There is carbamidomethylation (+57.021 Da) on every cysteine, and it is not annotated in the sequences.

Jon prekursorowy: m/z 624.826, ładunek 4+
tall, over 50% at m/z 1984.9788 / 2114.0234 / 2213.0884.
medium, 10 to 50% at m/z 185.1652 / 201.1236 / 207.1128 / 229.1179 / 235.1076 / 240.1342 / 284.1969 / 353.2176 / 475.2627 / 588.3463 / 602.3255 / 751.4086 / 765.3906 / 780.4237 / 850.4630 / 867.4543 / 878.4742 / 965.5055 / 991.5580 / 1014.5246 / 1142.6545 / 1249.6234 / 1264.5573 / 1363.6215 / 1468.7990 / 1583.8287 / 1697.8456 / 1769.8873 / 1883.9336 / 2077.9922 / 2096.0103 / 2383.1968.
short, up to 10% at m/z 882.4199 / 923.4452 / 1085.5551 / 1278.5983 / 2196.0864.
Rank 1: IGLVETNADDRPLHDVYIVNSR
Posterior probability: 0.99
Other possibilities: none
PTMs: none | Share of listed intensity explained: 58%
Fragment ions:
1984.9788  y17
2114.0234  y18
2213.0884  y19
1883.9336  y16
751.4086  y6
2096.0103  y18-18
1583.8287  y13
2383.1968  y21
1769.8873  y15
1468.7990  y12
780.4237  b8-18
965.5055  y8
588.3463  y5
284.1969  b3
475.2627  y4
201.1236  VE-28 internal
229.1179  VE internal

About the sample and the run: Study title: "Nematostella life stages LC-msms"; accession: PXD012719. The sample was sourced from Nematostella vectensis. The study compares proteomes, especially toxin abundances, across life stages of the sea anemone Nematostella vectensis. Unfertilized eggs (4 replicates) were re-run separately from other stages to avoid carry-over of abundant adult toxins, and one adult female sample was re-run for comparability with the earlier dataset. Digestion: trypsin. The spectra were recorded on Q Exactive. Note that fragments of known charge are reported as if singly charged.